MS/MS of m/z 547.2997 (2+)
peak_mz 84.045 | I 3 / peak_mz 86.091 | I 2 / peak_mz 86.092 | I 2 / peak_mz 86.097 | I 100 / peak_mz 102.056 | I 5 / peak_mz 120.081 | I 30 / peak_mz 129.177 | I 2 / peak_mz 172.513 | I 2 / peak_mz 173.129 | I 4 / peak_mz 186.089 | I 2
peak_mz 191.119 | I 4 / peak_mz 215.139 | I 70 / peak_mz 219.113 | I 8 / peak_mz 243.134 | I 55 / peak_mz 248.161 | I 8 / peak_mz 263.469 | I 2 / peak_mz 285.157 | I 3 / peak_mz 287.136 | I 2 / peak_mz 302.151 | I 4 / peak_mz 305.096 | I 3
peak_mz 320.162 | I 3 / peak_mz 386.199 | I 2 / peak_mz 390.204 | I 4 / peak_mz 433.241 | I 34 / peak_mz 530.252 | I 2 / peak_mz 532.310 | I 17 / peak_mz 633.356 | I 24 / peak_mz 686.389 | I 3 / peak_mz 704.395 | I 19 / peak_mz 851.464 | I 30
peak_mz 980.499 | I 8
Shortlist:
- IEFATVGQTK, probability 99%
Chemical formula: C49H80N12O16
Calculated monoisotopic mass: 1092.5815 Da
Mass error: +3.0 ppm
Share of listed intensity explained: 95%
Backbone bonds with an ion: 7 of 9
Protein match: Proteasome subunit alpha type (SMACR_06967, A0A8S8ZLQ7)
Location: 210-219
Taxon: Sordaria macrospora
Observed mass: 1092.585 Da
Order not shown by the fragments: G7-Q8, T9-K10
What each peak is:
peak_mz 84.045 | I 3 | assignment imm E-H2O / peak_mz 86.091 | I 2 | assignment unassigned / peak_mz 86.092 | I 2 | assignment unassigned / peak_mz 86.097 | I 100 | assignment imm L/I / peak_mz 102.056 | I 5 | assignment imm E / peak_mz 120.081 | I 30 | assignment imm F / peak_mz 129.177 | I 2 | assignment unassigned / peak_mz 172.513 | I 2 | assignment unassigned / peak_mz 173.129 | I 4 | assignment unassigned / peak_mz 186.089 | I 2 | assignment internal GQ
peak_mz 191.119 | I 4 | assignment internal FA-CO / peak_mz 215.139 | I 70 | assignment a2 / peak_mz 219.113 | I 8 | assignment internal FA / peak_mz 243.134 | I 55 | assignment b2 / peak_mz 248.161 | I 8 | assignment y2 / peak_mz 263.469 | I 2 | assignment unassigned / peak_mz 285.157 | I 3 | assignment internal VGQ / peak_mz 287.136 | I 2 | assignment internal GQT / peak_mz 302.151 | I 4 | assignment internal FAT-H2O / peak_mz 305.096 | I 3 | assignment unassigned
peak_mz 320.162 | I 3 | assignment internal FAT / peak_mz 386.199 | I 2 | assignment unassigned / peak_mz 390.204 | I 4 | assignment b3 / peak_mz 433.241 | I 34 | assignment y4 / peak_mz 530.252 | I 2 | assignment unassigned / peak_mz 532.310 | I 17 | assignment y5 / peak_mz 633.356 | I 24 | assignment y6 / peak_mz 686.389 | I 3 | assignment y7-H2O / peak_mz 704.395 | I 19 | assignment y7 / peak_mz 851.464 | I 30 | assignment y8
peak_mz 980.499 | I 8 | assignment y9

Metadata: Taxonomy: Sordaria macrospora. Digestion was done with trypsin. The mass spectrometer used was Q Exactive HF, with HCD as the fragmentation method.